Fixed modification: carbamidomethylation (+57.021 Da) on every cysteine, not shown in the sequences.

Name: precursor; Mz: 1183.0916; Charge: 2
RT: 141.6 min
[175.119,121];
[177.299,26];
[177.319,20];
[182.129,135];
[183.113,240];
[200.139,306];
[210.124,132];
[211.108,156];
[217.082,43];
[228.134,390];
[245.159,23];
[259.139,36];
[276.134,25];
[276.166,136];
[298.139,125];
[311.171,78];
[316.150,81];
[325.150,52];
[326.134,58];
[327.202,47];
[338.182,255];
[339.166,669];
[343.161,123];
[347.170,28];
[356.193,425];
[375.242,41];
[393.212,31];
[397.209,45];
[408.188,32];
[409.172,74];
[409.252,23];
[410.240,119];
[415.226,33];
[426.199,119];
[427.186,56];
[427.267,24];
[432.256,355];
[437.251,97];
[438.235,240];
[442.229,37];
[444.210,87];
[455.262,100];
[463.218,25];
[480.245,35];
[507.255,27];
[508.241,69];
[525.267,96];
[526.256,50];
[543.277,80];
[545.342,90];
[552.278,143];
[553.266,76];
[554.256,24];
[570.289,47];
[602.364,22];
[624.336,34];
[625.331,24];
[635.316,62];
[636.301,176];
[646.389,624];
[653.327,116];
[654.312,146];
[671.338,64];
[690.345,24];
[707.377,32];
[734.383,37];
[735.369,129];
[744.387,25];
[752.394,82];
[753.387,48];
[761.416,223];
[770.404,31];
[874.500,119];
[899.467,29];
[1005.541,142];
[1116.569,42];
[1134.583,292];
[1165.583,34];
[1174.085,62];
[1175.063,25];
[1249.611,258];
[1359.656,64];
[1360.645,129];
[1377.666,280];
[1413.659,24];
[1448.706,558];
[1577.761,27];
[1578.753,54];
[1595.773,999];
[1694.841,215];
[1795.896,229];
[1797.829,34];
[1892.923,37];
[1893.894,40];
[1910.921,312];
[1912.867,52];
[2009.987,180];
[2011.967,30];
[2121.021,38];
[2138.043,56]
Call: QVQVDTVFAQDEMIDTIGVTR (prob. 0.99)
Modifications: none; Calculated mass: 2364.1631 Da; Matched intensity: 81%; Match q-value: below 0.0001; From protein: Large ribosomal subunit protein uL3 (rpl-3, P50880); Location: 204-224; Organism: Caenorhabditis elegans
Peak identities: 175.119 [y1], 200.139 [a2], 210.124 [b2-H2O], 211.108 [b2-NH3], 217.082 [int DT], 228.134 [b2], 259.139 [y2-NH3], 276.166 [y2], 298.139 [int VDT-H2O], 316.150 [int VDT], 327.202 [int VQV], 338.182 [b3-H2O], 339.166 [b3-NH3], 343.161 [int QVD], 347.170 [int FAQ], 356.193 [b3], 415.226 [y4-NH3], 427.267 [a4], 432.256 [y4], 437.251 [b4-H2O], 438.235 [b4-NH3], 442.229 [int VQVD], 444.210 [int QVDT], 455.262 [b4], 463.218 [int DTVF], 545.342 [y5], 552.278 [b5-H2O], 553.266 [b5-NH3], 570.289 [b5], 646.389 [y6], 653.327 [b6-H2O], 654.312 [b6-NH3], 671.338 [b6], 744.387 [y7-NH3], 752.394 [b7-H2O], 761.416 [y7], 770.404 [b7], 874.500 [y8], 899.467 [b8-H2O], 1005.541 [y9], 1116.569 [b10], 1134.583 [y10], 1174.085 [precursor-H2O++], 1249.611 [y11], 1359.656 [y12-H2O], 1360.645 [b12], 1377.666 [y12], 1448.706 [y13], 1577.761 [y14-H2O], 1578.753 [y14-NH3], 1595.773 [y14], 1694.841 [y15], 1795.896 [y16], 1892.923 [y17-H2O], 1893.894 [y17-NH3], 1910.921 [y17], 2009.987 [y18], 2121.021 [y19-NH3], 2138.043 [y19]

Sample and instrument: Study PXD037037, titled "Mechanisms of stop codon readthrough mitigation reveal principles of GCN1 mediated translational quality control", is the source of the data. The study covers Caenorhabditis elegans and Homo sapiens. The sample was digested using trypsin. The spectra come from Q Exactive HF, and fragmentation was by HCD.